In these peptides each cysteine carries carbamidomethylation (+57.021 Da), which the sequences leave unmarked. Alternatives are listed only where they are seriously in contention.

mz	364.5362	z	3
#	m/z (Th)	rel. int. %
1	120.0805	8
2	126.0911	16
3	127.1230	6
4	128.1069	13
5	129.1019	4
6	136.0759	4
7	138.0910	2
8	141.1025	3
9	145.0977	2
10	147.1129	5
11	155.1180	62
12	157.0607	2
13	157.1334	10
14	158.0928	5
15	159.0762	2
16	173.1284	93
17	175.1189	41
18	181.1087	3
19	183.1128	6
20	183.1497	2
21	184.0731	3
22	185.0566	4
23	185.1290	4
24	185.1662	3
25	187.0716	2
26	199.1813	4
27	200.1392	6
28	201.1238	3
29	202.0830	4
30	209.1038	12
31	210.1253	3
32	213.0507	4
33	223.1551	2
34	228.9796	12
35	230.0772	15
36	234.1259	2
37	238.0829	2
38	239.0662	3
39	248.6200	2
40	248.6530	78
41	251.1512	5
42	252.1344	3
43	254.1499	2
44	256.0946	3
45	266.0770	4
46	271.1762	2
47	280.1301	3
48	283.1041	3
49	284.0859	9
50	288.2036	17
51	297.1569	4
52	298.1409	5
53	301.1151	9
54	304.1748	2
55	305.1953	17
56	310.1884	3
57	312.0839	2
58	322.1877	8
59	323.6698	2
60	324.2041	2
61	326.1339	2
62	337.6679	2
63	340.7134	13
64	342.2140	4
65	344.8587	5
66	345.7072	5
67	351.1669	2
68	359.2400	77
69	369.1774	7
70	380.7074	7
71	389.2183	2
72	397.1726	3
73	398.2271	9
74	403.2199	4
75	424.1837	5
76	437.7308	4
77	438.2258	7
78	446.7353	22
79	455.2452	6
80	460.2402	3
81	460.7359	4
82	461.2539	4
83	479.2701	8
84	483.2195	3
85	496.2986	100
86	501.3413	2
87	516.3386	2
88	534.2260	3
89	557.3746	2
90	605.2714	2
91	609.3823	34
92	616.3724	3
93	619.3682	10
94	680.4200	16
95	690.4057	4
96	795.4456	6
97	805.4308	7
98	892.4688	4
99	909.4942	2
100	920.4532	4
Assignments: 155.1180 (a2), 157.1334 (int. AL-CO), 158.0928 (y1-NH3), 159.0762 (int. DA-CO), 175.1189 (y1), 181.1087 (int. HA-CO), 183.1128 (b2), 185.1290 (int. AL), 187.0716 (int. DA), 202.0830 (int. ND-CO), 209.1038 (int. HA), 223.1551 (int. LH-CO), 230.0772 (int. ND), 248.6530 (y4(2+)), 251.1512 (int. LH), 271.1762 (y2-NH3), 280.1301 (b3-NH3), 288.2036 (y2), 297.1569 (b3), 301.1151 (int. NDA), 305.1953 (y5(2+)), 322.1877 (int. ALH), 340.7134 (y6(2+)), 342.2140 (y3-NH3), 359.2400 (y3), 389.2183 (y7-H2O(2+)), 398.2271 (y7(2+)), 446.7353 (y8-NH3(2+)), 455.2452 (y8(2+)), 479.2701 (y4-NH3), 483.2195 (b5), 496.2986 (y4), 609.3823 (y5), 680.4200 (y6), 795.4456 (y7), 892.4688 (y8-NH3), 909.4942 (y8)
Assignment: S[Dehydrated]INDALHALR - high
Monoisotopic mass: 1090.5883 Da; Error: -1.4 ppm; Intensity explained: 64%; Measured neutral mass: 1090.587 Da; Order taken from the database: S1-I2

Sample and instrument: Recorded for this sample: organism: Metallosphaera javensis; material: whole cells; treatment: none (host monoculture). Peptides were produced with trypsin as the protease. Precursors were fragmented using HCD; instrument: Orbitrap Exploris 480.